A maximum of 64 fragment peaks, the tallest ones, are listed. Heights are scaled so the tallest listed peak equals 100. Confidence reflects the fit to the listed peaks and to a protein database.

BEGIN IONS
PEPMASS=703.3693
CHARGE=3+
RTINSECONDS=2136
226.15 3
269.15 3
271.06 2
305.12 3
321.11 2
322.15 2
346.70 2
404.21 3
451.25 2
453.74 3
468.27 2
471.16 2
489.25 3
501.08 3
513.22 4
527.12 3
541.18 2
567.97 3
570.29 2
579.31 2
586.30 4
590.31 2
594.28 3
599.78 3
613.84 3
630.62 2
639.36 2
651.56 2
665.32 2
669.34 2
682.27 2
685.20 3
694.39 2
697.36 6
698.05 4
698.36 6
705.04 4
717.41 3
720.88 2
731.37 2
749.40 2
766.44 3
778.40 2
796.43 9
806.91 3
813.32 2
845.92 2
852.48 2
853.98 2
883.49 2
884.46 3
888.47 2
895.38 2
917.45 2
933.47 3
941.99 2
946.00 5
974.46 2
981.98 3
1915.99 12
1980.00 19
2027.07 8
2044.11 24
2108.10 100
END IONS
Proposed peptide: KPDGDVLAM[Oxidation]NVIEEIHRR
Assignment confidence: good
Other candidates: none
Mods: oxidation on M9
Formula: C89H150N28O29S
Monoisotopic mass: 2107.0844 Da
Matched intensity: 52%
Protein: Fructose-1,6-bisphosphate aldolase (CCNA_03360, A0A0H3CBD8)
Protein positions: 206-223
Protein's organism: Caulobacter vibrioides
Measured neutral mass: 2107.086 Da
Assignments:
ion	m/z
y(15)^2+	884.46
y(16)^2+	941.99
y(17)	1980.00
b(2)	226.15
b(5)	513.22
b(8)	796.43
y(3)-NH3	451.25
y(5)-H2O^2+	346.70
y(16)-NH3^2+	933.47
y(17)-NH3^2+	981.98
b(8)-H2O	778.40
b(17)-H2O	1915.99
precursor-H2O^3+	697.36
precursor	2108.10

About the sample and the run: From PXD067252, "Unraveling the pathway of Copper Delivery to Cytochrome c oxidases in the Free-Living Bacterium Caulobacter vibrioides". Taxonomy: Caulobacter vibrioides NA1000. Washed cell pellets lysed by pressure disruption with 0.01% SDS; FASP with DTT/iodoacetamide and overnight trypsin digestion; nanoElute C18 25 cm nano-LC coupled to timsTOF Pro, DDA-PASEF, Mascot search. Proteolysis was carried out with trypsin. Mass spectrometer: timsTOF Pro.